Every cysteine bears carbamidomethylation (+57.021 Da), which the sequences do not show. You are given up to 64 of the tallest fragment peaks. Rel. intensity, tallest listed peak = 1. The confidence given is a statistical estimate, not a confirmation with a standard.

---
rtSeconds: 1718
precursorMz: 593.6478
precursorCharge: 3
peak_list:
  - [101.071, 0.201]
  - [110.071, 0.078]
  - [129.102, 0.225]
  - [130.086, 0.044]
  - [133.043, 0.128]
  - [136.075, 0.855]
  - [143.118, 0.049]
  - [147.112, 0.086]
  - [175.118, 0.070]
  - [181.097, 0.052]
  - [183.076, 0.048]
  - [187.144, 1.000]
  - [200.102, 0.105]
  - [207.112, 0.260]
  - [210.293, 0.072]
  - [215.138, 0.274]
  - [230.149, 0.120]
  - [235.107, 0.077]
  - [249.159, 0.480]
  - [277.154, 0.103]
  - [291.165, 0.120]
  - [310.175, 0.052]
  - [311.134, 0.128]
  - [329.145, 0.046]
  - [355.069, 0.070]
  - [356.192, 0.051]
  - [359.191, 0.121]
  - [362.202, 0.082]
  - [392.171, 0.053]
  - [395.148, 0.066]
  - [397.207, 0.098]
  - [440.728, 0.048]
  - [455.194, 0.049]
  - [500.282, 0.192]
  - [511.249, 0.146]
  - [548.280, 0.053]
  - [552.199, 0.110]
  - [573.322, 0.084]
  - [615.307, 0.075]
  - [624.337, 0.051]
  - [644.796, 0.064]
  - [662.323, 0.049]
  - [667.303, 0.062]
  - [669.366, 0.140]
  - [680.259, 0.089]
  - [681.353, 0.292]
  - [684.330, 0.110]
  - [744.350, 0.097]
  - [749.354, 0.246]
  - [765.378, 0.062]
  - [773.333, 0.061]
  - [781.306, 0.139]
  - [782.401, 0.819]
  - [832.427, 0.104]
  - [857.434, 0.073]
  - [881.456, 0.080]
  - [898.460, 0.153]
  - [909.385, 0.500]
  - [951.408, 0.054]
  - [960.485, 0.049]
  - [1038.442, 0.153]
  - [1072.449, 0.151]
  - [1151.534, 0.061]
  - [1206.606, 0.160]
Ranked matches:
1. TLTKEPNNVTGINSYK (prob. 99%)
Mods: none
Molecular formula: C77H127N21O27
Calculated mass: 1777.9210 Da
Backbone bonds with an ion: 10 of 15
Source protein: Large ribosomal subunit protein eL28 (LOC116294972, A0A6P8HSX0)
Neutral mass: 1777.922 Da
Peak identities:
129.102,y(1)-H2O
130.086,y(1)-NH3
136.075,imm Y
147.112,y(1)
187.144,a(2)
215.138,b(2)
230.149,internal TK
310.175,y(2)
359.191,internal TKE
397.207,y(3)
440.728,b(8)-H2O^2+
511.249,y(4)
573.322,b(5)
624.337,y(5)
681.353,y(6)
765.378,y(7)-NH3
782.401,y(7)
898.460,b(8)
1206.606,y(11)

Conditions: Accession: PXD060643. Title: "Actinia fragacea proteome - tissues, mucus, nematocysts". The sample comes from Actinia fragacea. Sample details: material: nematocysts; extract: SDT buffer protein extract, trypsin digest. Protease used: trypsin. Measurements were performed with Q Exactive HF as the instrument.